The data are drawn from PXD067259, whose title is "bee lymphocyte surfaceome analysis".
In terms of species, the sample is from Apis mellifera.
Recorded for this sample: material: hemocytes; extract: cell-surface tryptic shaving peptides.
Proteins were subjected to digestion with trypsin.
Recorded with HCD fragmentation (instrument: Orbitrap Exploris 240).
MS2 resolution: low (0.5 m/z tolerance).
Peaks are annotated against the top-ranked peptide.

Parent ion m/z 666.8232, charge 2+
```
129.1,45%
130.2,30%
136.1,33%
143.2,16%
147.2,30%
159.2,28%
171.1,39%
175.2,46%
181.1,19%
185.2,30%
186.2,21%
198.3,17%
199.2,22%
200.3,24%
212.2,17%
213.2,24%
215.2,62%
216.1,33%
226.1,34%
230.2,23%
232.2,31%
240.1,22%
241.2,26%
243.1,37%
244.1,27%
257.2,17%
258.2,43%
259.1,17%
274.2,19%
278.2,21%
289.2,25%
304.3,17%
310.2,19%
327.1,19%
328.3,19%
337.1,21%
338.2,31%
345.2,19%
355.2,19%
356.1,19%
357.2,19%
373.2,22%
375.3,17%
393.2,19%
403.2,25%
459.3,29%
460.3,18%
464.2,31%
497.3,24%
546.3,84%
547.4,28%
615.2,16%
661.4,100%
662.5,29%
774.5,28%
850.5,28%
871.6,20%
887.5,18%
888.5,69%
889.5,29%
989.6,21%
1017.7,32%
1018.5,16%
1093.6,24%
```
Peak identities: 175.2 = y1; 274.2 = y2; 403.2 = y3; 887.5 = y7; 345.2 = b3; 257.2 = y2-NH3; 199.2 = b2-H2O; 327.1 = b3-H2O; 328.3 = b3-NH3
Interpretation: ESQTQENIEVR (prob. 85%)
Mods: none; Precursor mass error: +0.1 ppm; Bonds covered: 5 of 10; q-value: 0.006; Protein's organism: Apis mellifera; Observed mass: 1331.632 Da; Order not shown by the fragments: E1-Q3, Q5-I8